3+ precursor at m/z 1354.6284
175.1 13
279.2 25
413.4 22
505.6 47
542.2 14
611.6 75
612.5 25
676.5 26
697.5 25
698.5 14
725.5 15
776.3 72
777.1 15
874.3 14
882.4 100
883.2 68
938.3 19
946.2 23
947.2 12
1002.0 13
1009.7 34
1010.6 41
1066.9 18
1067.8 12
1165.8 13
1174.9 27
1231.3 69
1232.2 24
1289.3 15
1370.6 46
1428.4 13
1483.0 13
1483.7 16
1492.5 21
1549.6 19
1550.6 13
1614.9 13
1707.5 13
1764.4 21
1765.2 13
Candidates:
1) YDEEGGGEEDQDYDLSQLQQPDTVEPDAIKPVGIRR, 0.90
PTMs: none; Precursor mass error: -3.5 ppm; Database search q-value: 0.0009; Protein: Cadherin-2 (Cdh2, P15116); Position in protein: 773-808; Protein's organism: Mus musculus
Identified fragments:
882.4: y16^2+
611.6: y11^2+
776.3: y14^2+
505.6: y9^2+
1009.7: y9
279.2: b2
697.5: y6
946.2: y17^2+ or y25-H2O^3+
413.4: y7^2+
1066.9: y19^2+
725.5: y13^2+
698.5: y6 iso1
175.1: y1

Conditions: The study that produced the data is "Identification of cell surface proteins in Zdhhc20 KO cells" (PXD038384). Source species: Mus musculus. Cell surface proteins biotinylated with Sulfo-NHS-SS-biotin and enriched, then digested; about 1 µg loaded on Evotips and separated on an Evosep One (15 cm column, 44 min) coupled to an Orbitrap Fusion Lumos, positive mode, with ion trap CID MS2. Recorded for this sample: material: pancreatic cancer cells; genotype: wild type (parental); extract: cell surface biotinylation enrichment. The peptides come from proteins digested with trypsin. Note that the data were acquired on Orbitrap Fusion Lumos with HCD fragmentation. The fragment scans are low resolution (about ±0.5 m/z).